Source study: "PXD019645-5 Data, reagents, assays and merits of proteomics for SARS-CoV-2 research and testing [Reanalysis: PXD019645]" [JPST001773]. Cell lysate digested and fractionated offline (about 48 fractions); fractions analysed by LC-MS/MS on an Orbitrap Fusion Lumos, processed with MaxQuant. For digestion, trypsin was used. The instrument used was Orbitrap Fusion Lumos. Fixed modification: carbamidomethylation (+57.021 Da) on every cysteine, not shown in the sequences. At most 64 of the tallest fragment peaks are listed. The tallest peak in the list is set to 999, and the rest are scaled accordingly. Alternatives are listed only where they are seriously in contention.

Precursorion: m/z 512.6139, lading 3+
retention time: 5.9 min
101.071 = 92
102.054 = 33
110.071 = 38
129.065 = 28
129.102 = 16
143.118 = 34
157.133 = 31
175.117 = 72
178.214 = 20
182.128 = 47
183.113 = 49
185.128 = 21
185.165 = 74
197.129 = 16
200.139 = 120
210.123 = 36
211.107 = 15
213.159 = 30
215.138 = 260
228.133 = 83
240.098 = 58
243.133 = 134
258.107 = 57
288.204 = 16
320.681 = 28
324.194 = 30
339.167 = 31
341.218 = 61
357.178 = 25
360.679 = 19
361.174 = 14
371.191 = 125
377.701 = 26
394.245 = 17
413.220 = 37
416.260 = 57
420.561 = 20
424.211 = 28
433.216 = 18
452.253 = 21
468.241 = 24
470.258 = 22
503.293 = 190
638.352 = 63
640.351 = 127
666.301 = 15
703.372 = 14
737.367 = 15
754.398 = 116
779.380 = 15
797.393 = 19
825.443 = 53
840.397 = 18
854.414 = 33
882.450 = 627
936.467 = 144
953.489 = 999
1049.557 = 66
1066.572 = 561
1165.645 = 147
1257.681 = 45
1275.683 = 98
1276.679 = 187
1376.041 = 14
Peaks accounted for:
immonium Q	101.071
immonium E	102.054
immonium H	110.071
internal AG	129.065
internal IA-CO	157.133
y1	175.117
internal IA	185.128
internal VI-CO	185.165
internal QV-CO	200.139
internal VI	213.159
a2	215.138
internal QV	228.133
internal EQ-H2O	240.098
b2	243.133
internal EQ	258.107
y2	288.204
y6 2+	320.681
internal EQV-H2O	339.167
internal QVI	341.218
internal EQV	357.178
b3	371.191
y7 2+	377.701
y8 2+	413.220
y4	416.260
y9-NH3 2+	433.216
b4-H2O	452.253
y10-H2O 2+	468.241
b4	470.258
y5	503.293
y13-H2O 2+	638.352
y6	640.351
y14-NH3 2+	703.372
y7-NH3	737.367
y7	754.398
y9	882.450
y10-NH3	936.467
y10	953.489
y11-NH3	1049.557
y11	1066.572
y12	1165.645
y13-H2O	1275.683
y13-NH3	1276.679
Best hit: LEQVIAGANHSGAIR (confidence 0.50); alternatively LEQVIAGANHSGALR (confidence 0.50)
The sequence fits with Ile and with Leu.